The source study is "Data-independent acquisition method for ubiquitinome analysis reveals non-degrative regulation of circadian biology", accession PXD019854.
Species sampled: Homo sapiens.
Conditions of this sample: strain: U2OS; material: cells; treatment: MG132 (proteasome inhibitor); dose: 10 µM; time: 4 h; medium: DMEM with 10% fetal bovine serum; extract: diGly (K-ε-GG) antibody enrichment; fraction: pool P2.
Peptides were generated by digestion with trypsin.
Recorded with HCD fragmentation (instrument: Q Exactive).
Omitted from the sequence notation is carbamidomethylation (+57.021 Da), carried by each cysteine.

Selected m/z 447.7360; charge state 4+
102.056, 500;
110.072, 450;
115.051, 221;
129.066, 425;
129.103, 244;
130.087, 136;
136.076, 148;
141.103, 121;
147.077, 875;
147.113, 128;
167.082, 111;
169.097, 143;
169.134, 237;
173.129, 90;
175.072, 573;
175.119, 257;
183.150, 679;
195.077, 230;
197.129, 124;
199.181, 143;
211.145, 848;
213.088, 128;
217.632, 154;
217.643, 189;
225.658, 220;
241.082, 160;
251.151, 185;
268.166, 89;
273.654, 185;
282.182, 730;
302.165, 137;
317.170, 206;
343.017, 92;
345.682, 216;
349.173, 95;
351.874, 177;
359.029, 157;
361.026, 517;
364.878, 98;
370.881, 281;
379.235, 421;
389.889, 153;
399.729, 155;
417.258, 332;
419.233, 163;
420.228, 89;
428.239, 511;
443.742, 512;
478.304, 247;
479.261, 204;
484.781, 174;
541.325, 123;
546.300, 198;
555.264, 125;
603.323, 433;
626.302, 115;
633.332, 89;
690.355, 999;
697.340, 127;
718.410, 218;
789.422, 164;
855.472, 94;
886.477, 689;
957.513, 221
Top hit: K(+114.04)HALLEADVAAHQDR
Confidence in the match: very likely
Alternatives: none found
PTMs: a diglycine remnant of ubiquitin on K1 | Molecular formula: C75H122N26O25 | Precursor mass error: +4.2 ppm | Intensity explained: 12% | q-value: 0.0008 | From protein: Spectrin alpha chain, non-erythrocytic 1 (SPTAN1, Q13813) | Location: 719-733 | Protein's organism: Homo sapiens | Order not fixed by the main ion series: K1-V9, H12-D14
Assignments:
102.056 → imm E
110.072 → imm H
175.119 → y1
349.173 → y6 2+
546.300 → b9 2+
555.264 → y4
626.302 → y5
697.340 → y6
789.422 → b6-NH3